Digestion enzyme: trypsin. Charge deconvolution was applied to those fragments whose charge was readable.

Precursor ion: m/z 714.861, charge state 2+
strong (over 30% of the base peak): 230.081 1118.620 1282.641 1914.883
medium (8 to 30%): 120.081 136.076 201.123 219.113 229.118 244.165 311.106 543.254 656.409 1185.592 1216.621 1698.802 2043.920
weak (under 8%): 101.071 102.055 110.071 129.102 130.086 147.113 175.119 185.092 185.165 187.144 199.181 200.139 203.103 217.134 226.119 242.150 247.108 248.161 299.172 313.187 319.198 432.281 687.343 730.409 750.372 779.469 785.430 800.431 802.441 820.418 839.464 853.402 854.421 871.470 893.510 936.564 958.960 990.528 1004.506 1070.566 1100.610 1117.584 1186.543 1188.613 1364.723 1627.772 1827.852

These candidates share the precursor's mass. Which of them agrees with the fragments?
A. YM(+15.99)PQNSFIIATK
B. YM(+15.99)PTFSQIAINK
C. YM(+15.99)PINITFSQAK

YM(+15.99)PQNSFIIATK (A). Number of matched b and y ions: 8 for A, 3 for B and 3 for C.

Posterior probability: 99%
Peak labels:
y10: 1118.620
Y immonium: 136.076
b2: 311.106
F immonium: 120.081
y8: 893.510
y1-18: 129.102
int. PQNSFI: 687.343
y3: 319.198
y1: 147.113
y2: 248.161
y4: 432.281
y7: 779.469
b2-64: 247.108
y1-17: 130.086
y10-18: 1100.610
Q immonium: 101.071